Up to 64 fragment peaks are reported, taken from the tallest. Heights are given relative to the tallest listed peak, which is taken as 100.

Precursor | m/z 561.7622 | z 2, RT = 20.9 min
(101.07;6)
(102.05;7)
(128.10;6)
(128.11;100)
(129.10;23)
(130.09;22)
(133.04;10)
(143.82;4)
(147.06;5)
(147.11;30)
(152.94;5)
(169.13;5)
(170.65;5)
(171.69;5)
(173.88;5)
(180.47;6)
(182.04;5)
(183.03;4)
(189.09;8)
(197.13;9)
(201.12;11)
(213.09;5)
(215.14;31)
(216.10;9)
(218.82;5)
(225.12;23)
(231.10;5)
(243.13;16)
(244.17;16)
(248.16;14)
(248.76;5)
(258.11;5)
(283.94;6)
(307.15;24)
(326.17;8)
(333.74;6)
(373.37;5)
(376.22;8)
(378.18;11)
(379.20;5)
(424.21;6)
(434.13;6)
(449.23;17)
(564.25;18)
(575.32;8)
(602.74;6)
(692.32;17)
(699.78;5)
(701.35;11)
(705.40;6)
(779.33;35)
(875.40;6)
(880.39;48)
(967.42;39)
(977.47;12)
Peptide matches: {"[Acetyl]-LSTSQDAAC[Carbamidomethyl]K": "90%"}
Mods: acetylation on the N-terminus and carbamidomethylation on C9 | Formula: C44H75N13O19S | Organism: Homo sapiens | Measured neutral mass: 1121.510 Da
Fragment matches:
ion	m/z
a1	128.11
y8	880.39
y9	967.42
y7	779.33
a2	215.14
y1	147.11
y2	307.15
b2-H2O	225.12
y1-H2O	129.10
y1-NH3	130.09
y5	564.25
y6	692.32
y4	449.23
b2	243.13
y3	378.18
imm C(cam)	133.04
internal SQ	216.10
internal ST	189.09
b3-H2O	326.17
imm Q	101.07
internal DAA	258.11

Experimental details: Organism of origin: Homo sapiens. Protein cleavage by trypsin. Note that fragmentation was by HCD.